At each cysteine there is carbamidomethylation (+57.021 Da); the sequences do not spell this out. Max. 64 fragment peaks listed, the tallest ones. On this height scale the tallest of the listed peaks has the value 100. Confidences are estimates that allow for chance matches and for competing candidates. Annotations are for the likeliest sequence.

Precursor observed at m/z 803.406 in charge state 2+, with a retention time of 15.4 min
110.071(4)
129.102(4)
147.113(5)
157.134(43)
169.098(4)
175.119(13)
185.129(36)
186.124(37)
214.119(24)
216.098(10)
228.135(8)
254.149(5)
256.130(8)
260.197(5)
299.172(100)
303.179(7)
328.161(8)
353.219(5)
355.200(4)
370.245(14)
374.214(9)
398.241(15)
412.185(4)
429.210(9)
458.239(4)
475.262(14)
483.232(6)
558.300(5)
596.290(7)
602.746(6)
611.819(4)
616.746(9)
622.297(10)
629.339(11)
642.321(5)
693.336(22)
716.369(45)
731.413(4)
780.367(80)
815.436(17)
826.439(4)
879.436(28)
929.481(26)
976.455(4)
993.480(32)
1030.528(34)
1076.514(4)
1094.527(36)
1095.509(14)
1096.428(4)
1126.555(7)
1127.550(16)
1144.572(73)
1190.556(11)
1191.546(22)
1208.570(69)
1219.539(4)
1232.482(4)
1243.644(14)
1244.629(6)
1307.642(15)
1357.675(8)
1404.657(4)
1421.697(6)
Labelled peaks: 175.119: y1 +R, 303.179: y2 +Q, 374.214: y3 +A, 475.262: y4 +T, 622.297: y5 +M(ox), 693.336: y6 +A, 780.367: y7 +S, 879.436: y8 +V, 993.480: y9 +N, 1094.527: y10 +T, 1208.570: y11 +N, 1307.642: y12 +V, 185.129: b2 +AI, 299.172: b3 +N, 398.241: b4 +V, 826.439: b8, 458.239: y4-NH3, 558.300: y5-CH4SO, 629.339: y6-CH4SO, 716.369: y7-CH4SO, 815.436: y8-CH4SO, 929.481: y9-CH4SO, 976.455: y9-NH3, 1030.528: y10-CH4SO, 1076.514: y10-H2O, 1144.572: y11-CH4SO, 1190.556: y11-H2O, 1191.546: y11-NH3, 1243.644: y12-CH4SO, 1357.675: y13-CH4SO, 1404.657: y13-NH3, 157.134: a2, 370.245: a4, 186.124: int(NV-CO), 214.119: int(NV), 216.098: int(NT), 228.135: int(IN), 328.161: int(NVN), 429.210: int(NVNT)
Candidate sequences:
1) AINVNTNVSAM(ox)TAQR: 99%
Calculated mass: 1604.7941 Da; Matched intensity: 86%; Protein's organism: Vibrio cholerae; Order not fixed by the main ion series: A1-I2

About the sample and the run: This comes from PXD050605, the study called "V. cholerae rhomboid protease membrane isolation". The sample derives from Vibrio cholerae O1 biovar El Tor str. N16961. Recorded for this sample: strain: N16961; material: membrane fraction; fraction: gel band 10. Digestion: trypsin. Measurements were performed with Orbitrap Fusion Lumos as the instrument.